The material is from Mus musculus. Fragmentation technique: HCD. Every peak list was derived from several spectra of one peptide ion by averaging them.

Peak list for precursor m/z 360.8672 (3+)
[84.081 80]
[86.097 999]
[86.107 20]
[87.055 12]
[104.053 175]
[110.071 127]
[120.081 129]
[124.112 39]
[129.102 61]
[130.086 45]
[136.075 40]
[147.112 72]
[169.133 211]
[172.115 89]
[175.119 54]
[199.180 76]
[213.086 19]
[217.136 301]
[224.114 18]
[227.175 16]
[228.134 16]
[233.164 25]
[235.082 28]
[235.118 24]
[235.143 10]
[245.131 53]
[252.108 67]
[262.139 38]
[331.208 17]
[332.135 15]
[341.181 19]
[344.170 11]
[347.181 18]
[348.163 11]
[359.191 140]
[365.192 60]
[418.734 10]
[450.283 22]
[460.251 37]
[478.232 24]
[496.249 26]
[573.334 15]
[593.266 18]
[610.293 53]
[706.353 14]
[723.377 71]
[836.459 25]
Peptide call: IMILNHPDK
Confidence: 50%
Not ruled out: IMLLNHPDK (50%)
These differ only by I and L, which have the same mass.
Fragment ions, taking the likeliest candidate:
  84.081 imm. K-NH3
  86.097 imm. L/I
  87.055 imm. N
  104.053 imm. M
  110.071 imm. H
  129.102 y1-H2O+
  130.086 y1-NH3+
  147.112 y1+
  199.180 internal IL-CO
  213.086 internal PD
  217.136 a2+
  224.114 internal NH-CO
  227.175 internal IL
  228.134 internal LN
  235.118 internal HP
  245.131 b2+
  252.108 internal NH
  262.139 y2+
  341.181 y3-H2O+
  359.191 y3+
  365.192 internal LNH
  418.734 y7++
  496.249 y4+
  593.266 y5-NH3+
  610.293 y5+
  706.353 y6-NH3+
  723.377 y6+
  836.459 y7+